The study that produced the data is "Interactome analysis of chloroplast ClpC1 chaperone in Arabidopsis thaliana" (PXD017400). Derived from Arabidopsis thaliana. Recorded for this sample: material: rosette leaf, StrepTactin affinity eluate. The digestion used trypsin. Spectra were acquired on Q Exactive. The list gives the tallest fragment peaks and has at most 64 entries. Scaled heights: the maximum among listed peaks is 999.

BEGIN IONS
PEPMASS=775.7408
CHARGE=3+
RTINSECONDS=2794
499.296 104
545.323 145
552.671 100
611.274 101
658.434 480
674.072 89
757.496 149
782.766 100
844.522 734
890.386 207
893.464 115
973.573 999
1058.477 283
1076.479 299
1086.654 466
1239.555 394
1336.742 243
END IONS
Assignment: (-17.03)-QYSEKEAAVSYLESVIEKLR, probable
Mods: cyclisation to pyroglutamate on the N-terminus
Precursor error: +4.5 ppm
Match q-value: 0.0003
Measured neutral mass: 2324.201 Da
Order not shown by the fragments: Q1-A8, I16-R20
Fragment assignments: {"b11-H2O++": 611.274, "y5+": 658.434, "y6+": 757.496, "y7+": 844.522, "b8+": 890.386, "y8+": 973.573, "b10-H2O+": 1058.477, "b10+": 1076.479, "y9+": 1086.654, "b11+": 1239.555, "y11+": 1336.742}